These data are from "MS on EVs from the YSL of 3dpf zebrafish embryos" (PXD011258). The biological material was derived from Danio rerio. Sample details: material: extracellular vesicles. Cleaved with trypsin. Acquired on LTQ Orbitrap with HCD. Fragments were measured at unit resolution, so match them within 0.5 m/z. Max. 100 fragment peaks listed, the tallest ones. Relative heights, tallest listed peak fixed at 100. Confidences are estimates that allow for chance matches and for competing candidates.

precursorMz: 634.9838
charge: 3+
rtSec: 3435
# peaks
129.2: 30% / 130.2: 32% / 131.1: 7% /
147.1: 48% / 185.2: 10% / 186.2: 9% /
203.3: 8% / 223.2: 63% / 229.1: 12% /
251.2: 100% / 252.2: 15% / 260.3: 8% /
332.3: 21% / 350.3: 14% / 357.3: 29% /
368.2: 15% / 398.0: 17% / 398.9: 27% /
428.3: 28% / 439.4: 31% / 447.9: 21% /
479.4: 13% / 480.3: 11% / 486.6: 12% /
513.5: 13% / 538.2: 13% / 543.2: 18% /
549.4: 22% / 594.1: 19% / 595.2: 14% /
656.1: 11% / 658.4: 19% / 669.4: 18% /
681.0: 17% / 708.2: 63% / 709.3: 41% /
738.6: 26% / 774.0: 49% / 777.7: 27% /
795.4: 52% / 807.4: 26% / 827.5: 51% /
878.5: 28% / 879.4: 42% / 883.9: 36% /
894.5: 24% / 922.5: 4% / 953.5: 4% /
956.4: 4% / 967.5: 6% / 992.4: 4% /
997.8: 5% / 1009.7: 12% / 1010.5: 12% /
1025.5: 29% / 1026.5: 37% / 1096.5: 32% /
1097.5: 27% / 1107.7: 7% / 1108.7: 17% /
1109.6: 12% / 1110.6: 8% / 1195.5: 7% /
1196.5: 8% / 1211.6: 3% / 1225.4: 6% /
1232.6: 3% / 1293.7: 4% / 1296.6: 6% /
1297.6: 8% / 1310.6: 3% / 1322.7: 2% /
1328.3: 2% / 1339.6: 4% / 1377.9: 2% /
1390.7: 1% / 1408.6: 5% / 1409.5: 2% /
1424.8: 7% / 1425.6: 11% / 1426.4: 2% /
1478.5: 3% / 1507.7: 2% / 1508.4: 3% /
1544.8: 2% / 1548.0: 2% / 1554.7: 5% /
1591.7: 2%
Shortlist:
#1 HLVENN[+0.9840]VAMVHDDAPLK (confidence 0.55)
#2 HLVEN[+0.9840]NVAMVHDDAPLK (confidence 0.45)
Neutral mass: 1901.930 Da
Marked peaks for the leading candidate: 251.2 = b2+ | 223.2 = a2+ | 708.2 = b6+ | 795.4 = y7+ | 774.0 = b14++ | 147.1 = y1+ | 879.4 = b16++ | 883.9 = y16++ | 1096.5 = y10+ | 129.2 = y1-H2O+ | 1025.5 = y9+ | 357.3 = y3+ | 878.5 = b8+ | 428.3 = y4+ | 1097.5 = y10+ iso1 | 777.7 = y14++ | 807.4 = b7+ | 738.6 = b13++ | 894.5 = y8+ | 332.3 = b3-H2O+ | 447.9 = y8++ | 658.4 = y6+ | 543.2 = y5+ | 681.0 = b12++ | 1108.7 = b10+ | 350.3 = b3+ | 513.5 = y9++ | 479.4 = b4+ | 1109.6 = b10+ iso1 | 656.1 = y12++ | 260.3 = y2+ | 1424.8 = y13+ | 1195.5 = y11+ | 992.4 = b9-NH3+ | 1293.7 = y12-NH3+ | 1310.6 = y12+